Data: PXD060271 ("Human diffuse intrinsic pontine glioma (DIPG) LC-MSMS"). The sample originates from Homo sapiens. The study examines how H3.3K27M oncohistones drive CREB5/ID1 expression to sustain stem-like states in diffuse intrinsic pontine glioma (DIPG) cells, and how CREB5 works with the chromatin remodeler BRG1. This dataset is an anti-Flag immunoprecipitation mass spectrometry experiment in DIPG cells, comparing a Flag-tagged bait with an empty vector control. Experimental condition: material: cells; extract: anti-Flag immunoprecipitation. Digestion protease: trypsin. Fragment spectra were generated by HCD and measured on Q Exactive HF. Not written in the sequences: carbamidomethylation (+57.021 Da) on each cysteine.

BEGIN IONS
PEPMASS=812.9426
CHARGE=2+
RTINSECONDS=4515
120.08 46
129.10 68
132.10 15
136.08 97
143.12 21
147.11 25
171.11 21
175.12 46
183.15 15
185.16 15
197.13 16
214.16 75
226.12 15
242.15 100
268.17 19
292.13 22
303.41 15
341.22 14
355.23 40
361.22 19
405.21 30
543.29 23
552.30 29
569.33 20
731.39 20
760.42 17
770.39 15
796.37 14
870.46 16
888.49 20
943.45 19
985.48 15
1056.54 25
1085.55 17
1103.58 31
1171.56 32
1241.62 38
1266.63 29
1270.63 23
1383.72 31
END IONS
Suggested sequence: KAAIQTFQNTYQVL
Assignment confidence: 80%
Precursor neutral mass: 1623.871 Da
Ions assigned:
- imm Y, 136.08
- imm F, 120.08
- y10, 1241.62
- b10, 1103.58
- b10^2+, 552.30
- b11, 1266.63
- b10-H2O^2+, 543.29
- b8, 888.49
- b7, 760.42
- y1, 132.10
- y3-H2O, 341.22